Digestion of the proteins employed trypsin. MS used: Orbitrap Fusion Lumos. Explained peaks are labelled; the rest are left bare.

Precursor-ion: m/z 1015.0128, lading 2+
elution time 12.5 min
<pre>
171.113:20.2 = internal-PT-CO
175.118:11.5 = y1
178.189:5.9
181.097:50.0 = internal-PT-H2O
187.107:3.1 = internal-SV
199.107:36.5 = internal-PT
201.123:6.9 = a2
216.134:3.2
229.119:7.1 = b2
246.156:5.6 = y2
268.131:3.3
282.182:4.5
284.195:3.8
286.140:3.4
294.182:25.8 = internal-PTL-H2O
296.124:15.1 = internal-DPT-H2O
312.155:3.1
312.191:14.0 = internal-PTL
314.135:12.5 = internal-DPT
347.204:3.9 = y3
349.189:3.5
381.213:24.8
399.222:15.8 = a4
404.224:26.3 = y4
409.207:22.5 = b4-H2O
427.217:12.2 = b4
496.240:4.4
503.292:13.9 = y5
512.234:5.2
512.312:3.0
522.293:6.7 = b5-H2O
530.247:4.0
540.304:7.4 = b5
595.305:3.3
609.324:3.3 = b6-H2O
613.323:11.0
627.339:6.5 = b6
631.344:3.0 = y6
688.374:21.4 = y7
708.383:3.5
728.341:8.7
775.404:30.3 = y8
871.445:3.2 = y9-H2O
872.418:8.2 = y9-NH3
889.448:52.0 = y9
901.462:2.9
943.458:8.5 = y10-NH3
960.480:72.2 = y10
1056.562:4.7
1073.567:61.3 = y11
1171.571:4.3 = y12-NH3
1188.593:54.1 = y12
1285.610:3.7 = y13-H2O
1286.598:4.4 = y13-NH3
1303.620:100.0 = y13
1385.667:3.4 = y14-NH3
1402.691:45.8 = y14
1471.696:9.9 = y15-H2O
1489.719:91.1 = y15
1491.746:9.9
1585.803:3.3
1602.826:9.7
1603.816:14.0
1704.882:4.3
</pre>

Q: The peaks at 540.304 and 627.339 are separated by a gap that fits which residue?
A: A difference of 87.035 is observed; it matches serine (S), residue mass 87.032.

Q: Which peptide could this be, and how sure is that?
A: LDPTLSVDDLANSGQVGTAR - 0.99

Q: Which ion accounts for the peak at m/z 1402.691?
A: At m/z 1402.691 the ion is y14, which denotes the last 14 residues (VDDLANSGQVGTAR), charge 1+.

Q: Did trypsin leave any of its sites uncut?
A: Count: 0.